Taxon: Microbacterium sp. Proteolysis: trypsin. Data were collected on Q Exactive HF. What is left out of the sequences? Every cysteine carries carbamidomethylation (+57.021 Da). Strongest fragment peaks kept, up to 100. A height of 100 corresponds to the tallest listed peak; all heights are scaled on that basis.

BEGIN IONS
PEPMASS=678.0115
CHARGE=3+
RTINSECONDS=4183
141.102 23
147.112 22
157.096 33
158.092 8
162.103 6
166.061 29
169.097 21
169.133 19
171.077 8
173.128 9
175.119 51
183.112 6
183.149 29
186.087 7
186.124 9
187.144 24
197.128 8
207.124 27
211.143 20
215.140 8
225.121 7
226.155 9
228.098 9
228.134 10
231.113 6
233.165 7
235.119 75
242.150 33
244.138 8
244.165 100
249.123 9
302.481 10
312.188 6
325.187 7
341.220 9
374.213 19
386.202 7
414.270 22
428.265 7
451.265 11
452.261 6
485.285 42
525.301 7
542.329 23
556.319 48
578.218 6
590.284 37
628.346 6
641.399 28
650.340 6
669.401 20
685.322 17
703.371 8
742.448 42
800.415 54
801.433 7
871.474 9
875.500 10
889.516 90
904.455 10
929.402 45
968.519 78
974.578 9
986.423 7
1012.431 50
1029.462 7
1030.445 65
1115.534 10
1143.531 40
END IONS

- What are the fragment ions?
  y1+ +K at 147.112 | y2+ +P at 244.165 | y4+ +GL at 414.270 | y5+ +Q at 542.329 | y6+ +V at 641.399 | y7+ +T at 742.448 | y8+ +F at 889.516 | b6+ at 685.322 | b8+ +DE at 929.402 | b9+ +T at 1030.445 | b10+ +L at 1143.531 | y2-H2O+ at 226.155 | y5-NH3+ at 525.301 | b9-H2O+ at 1012.431 | a2+ at 186.124 | a10+ at 1115.534 | int(TVQG) at 386.202

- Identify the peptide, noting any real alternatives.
  #1 NVRDEADETLFTVQGLPK, probable, 90%